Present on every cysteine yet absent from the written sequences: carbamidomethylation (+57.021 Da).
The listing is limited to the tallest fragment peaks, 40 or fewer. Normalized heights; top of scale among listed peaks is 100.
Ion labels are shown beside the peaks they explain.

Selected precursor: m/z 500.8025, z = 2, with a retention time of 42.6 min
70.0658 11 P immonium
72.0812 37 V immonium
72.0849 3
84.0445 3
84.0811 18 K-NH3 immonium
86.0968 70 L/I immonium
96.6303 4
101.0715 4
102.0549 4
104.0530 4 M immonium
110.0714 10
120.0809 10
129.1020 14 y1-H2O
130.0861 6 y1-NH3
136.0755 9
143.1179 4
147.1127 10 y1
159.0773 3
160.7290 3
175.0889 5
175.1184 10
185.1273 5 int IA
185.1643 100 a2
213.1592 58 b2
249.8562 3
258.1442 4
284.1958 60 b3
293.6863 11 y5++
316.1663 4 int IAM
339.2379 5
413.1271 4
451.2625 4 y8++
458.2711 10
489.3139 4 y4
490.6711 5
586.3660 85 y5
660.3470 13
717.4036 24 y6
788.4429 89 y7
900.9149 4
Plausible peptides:
  VIAMPSVRK 99%
Modified residues: none
Chemical formula: C44H81N13O11S
Mass error: +0.5 ppm
Explained intensity: 84%
Bonds covered: 6 of 8
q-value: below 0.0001
Observed mass: 999.590 Da
Order not fixed by the main ion series: S6-R8

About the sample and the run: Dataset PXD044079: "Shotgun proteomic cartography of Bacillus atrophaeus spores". Material from Bacillus atrophaeus ATCC 9372 was analysed. The sample: strain: ATCC 9372; material: spores; extract: SDS-PAGE single band, trypsin digest. Cleaved with trypsin. MS used: Q Exactive HF.